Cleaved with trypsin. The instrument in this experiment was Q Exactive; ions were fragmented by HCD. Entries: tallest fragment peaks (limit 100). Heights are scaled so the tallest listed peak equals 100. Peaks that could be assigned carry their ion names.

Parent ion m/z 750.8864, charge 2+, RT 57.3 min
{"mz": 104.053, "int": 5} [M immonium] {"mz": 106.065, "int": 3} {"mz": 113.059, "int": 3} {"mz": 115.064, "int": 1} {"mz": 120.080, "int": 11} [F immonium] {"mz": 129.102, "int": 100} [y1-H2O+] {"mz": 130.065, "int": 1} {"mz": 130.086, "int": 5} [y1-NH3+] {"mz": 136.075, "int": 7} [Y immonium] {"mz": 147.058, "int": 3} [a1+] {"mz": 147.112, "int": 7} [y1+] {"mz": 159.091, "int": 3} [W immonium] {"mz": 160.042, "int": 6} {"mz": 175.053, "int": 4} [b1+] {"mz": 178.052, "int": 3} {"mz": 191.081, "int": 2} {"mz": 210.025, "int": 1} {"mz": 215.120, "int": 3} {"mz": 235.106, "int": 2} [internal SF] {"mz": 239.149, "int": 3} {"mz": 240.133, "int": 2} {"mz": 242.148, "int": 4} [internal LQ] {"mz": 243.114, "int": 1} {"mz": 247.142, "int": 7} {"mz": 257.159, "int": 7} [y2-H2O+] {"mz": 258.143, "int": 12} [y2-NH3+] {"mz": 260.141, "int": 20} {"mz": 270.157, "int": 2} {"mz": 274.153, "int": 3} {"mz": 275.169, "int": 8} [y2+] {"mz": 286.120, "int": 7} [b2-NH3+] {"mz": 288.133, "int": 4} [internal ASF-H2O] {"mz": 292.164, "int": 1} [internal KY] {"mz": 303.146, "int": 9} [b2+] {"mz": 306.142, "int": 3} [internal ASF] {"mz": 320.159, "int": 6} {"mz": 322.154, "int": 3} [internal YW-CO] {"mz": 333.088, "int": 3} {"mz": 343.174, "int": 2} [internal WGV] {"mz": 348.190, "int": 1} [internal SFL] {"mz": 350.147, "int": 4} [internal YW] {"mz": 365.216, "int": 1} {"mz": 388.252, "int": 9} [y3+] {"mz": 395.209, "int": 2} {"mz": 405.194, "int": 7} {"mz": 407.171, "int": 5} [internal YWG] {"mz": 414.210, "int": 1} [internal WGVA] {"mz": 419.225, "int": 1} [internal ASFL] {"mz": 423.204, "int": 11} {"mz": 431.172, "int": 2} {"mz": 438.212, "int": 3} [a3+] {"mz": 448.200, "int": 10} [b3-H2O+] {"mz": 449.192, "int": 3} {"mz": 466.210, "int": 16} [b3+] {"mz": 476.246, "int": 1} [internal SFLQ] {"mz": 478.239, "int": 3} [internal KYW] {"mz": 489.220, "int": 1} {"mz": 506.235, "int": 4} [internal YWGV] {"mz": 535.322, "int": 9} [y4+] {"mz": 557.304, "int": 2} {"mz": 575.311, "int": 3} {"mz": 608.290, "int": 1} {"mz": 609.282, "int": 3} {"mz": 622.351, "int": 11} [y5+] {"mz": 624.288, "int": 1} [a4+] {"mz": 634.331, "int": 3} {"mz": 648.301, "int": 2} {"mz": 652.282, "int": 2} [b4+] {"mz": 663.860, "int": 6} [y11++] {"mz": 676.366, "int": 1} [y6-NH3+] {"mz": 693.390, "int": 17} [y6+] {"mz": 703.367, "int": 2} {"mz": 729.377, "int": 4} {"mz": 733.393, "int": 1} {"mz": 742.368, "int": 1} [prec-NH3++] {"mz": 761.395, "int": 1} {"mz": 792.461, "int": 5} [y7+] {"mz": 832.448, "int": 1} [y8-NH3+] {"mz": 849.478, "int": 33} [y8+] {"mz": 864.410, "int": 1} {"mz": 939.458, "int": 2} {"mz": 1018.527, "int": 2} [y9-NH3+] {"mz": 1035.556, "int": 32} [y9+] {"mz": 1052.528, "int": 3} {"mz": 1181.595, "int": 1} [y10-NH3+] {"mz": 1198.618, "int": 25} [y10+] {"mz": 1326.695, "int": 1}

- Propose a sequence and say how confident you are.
  [Carbamyl]-MKYWGVASFLQK 90%

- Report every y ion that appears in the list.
  y1, y2, y3, y4, y5, y6, y7, y8, y9, y10 and y11.